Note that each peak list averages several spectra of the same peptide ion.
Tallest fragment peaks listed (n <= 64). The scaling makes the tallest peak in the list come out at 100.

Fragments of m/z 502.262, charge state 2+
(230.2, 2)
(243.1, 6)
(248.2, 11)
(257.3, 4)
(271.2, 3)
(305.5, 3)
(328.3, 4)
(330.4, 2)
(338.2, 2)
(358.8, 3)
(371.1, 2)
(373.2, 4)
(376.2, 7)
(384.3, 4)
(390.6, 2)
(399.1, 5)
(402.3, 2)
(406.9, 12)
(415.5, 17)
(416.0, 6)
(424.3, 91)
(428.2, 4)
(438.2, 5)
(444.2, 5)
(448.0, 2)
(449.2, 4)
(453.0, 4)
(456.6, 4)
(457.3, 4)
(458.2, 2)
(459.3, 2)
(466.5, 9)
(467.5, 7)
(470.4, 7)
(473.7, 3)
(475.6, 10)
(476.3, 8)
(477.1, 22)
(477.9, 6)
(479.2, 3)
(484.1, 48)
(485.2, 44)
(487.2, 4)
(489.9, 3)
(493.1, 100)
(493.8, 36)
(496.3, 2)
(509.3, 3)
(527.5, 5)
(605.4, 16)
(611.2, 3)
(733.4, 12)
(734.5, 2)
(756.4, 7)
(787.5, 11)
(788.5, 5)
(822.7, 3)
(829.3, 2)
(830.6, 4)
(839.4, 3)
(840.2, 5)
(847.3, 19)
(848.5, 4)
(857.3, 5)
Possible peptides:
1) GVNQQTQTK - 99%
Mods: none
Formula: C40H70N14O16
Calculated monoisotopic mass: 1002.5094 Da
Order not fixed by the main ion series: G1-V2, T8-K9
Matched peaks: y2+ at 248.2 | y3+ at 376.2 | y4+ at 477.1 | y5+ at 605.4 | y6+ at 733.4 | y7+ at 847.3 | y7++ at 424.3 | b3+ at 271.2 | b7+ at 756.4 | y2-H2O+ at 230.2 | y7-H2O++ at 415.5 | b5-H2O+ at 509.3 | b6-NH3+ at 611.2 | b8-H2O+ at 839.4 | a3+ at 243.1 | p-H2O++ at 493.1 | y6+ iso1 at 734.5

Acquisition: Taxon: Schizosaccharomyces pombe. Fragmentation type: CID. Fragment m/z values are accurate only to about 0.5.